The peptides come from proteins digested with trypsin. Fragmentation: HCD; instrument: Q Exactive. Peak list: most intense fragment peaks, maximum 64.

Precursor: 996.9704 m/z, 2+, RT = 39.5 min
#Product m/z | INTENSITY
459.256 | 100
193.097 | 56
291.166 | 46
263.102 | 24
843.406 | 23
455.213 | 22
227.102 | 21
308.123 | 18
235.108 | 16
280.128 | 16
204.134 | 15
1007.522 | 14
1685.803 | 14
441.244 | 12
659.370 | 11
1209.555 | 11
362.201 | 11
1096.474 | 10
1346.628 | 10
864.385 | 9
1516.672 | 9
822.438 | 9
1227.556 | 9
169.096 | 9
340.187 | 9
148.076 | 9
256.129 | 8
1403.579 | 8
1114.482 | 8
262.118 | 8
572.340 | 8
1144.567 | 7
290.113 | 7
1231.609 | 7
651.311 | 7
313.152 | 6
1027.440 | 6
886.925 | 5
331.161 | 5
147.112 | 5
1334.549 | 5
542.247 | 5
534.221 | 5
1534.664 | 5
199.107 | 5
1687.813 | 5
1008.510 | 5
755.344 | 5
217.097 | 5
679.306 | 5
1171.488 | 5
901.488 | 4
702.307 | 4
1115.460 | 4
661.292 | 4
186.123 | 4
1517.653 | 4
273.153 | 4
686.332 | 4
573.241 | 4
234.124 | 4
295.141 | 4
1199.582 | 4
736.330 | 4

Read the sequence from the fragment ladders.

For precursor m/z 996.9704 and charge 2+: neutral mass 1991.926 Da.

y series, read from the C-terminus, beginning at water plus a proton (19.018):
y1 147.112: +128.094 = K
y2 204.134: +57.022 = G
y3 291.166: +87.032 = S
y4 362.201: +71.035 = A
y5 459.256: +97.055 = P
y6 572.340: +113.084 = L/I
y7 659.370: +87.030 = S
y8 822.438: +163.068 = Y
y10 1007.522: +185.084 = a gap that may be A + N, or G + Q (this step gives no order)
y11 1144.567: +137.045 = H
y12 1231.609: +87.042 = S
y13 1346.628: +115.019 = D
y ion 1685.803: +339.175 = a stretch of undetermined residues
Spacing between the final y ion and MH+: 307.13 = a stretch of undetermined residues

From the N-terminus, the b series, with one proton (1.007) as its origin:
b2 308.123: +307.116 = a gap that may be C(+57.02) + F (this step gives no order)
b4 534.221: +226.098 = a gap that may be E + P (this step gives no order)
b ion 1171.488: +637.267 = a stretch of undetermined residues
b ion 1334.549: +163.061 = Y
b ion 1534.664: +200.115 = a gap that may be L/I + S, or T + V (this step gives no order)

b 534.221 plus y 1346.628 differs from the neutral mass plus two protons by 113.09 = L/I

Result: [307.116][226.098]LDSH[185.084]YSLPASGK, incomplete where a mass is shown. Leu and Ile weigh the same, so both are written L.

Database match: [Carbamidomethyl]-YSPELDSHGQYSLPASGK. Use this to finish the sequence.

Gap 307.116 -> [Carbamidomethyl]-YS (307.117)
Gap 226.098 -> PE (226.095)
Gap 185.084 -> GQ (185.080)
Its calculated mass is 1991.922 Da, and the precursor gives 1991.926.

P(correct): 85%
Peak identities: y1 at 147.112, int PA at 169.096, y2-H2O at 186.123, a1 at 193.097, int PE-CO at 199.107, y2 at 204.134, int PE at 227.102, int PAS at 256.129, y3-H2O at 273.153, a2 at 280.128, b2-H2O at 290.113, y3 at 291.166, b2 at 308.123, int PASG at 313.152, int PEL at 340.187, y4 at 362.201, y5-H2O at 441.244, int PELD at 455.213, y5 at 459.256, b4 at 534.221, int PELDS at 542.247, y6 at 572.340, y7 at 659.370, int PELDSH at 679.306, b12-H2O²⁺ at 702.307, y8 at 822.438, y16²⁺ at 843.406, y17²⁺ at 886.925, y10 at 1007.522, y11 at 1144.567, b10 at 1171.488, y12 at 1231.609, b11 at 1334.549, y13 at 1346.628, b12-H2O at 1403.579, b13-H2O at 1516.672, b13-NH3 at 1517.653, b13 at 1534.664, y16 at 1685.803